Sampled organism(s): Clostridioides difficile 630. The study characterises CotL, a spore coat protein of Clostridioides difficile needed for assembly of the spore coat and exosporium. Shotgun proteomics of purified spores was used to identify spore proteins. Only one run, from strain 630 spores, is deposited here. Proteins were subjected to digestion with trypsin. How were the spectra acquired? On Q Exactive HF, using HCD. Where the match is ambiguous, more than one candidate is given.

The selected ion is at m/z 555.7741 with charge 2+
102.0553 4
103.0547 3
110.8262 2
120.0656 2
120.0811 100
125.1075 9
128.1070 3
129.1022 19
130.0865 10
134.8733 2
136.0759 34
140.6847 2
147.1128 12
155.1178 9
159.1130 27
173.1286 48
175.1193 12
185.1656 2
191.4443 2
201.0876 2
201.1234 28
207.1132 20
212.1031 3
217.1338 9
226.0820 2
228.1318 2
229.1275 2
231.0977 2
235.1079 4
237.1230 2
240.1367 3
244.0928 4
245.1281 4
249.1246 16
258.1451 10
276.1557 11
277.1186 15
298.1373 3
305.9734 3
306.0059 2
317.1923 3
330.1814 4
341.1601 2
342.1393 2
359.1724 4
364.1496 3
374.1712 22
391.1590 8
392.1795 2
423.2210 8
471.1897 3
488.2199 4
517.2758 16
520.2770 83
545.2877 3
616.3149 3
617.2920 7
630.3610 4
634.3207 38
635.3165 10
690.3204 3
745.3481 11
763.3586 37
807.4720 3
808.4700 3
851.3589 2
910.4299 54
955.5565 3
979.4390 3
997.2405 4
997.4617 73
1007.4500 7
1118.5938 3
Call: LSFENPFEK (near certain, 99%)
Modifications: none; Chemical formula: C52H75N11O16; Precursor mass error: -5.1 ppm; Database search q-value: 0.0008; From protein: Histidinol dehydrogenase (hisD, Q186D5); Protein's organism: Clostridioides difficile; Observed mass: 1109.534 Da; Stretches of unproven order: none
Explained peaks: 120.0811 (immonium F); 520.2770 (y4+); 997.4617 (y8+); 910.4299 (y7+); 173.1286 (a2+); 634.3207 (y5+); 763.3586 (y6+); 201.1234 (b2+); 374.1712 (internal PFE); 207.1132 (internal SF-CO); 129.1022 (y1-H2O+); 249.1246 (internal FE-CO); 277.1186 (internal FE); 147.1128 (y1+); 276.1557 (y2+); 745.3481 (y6-H2O+); 130.0865 (y1-NH3+); 258.1451 (y2-H2O+); 217.1338 (internal PF-CO); 423.2210 (y3+); 391.1590 (internal FEN); 617.2920 (y5-NH3+); 359.1724 (internal NPF); 244.0928 (internal EN); 102.0553 (immonium E); 245.1281 (internal PF); 235.1079 (internal SF); 330.1814 (b3-H2O+); 212.1031 (internal NP); 364.1496 (internal SFE); 616.3149 (y5-H2O+); 226.0820 (internal EN-H2O)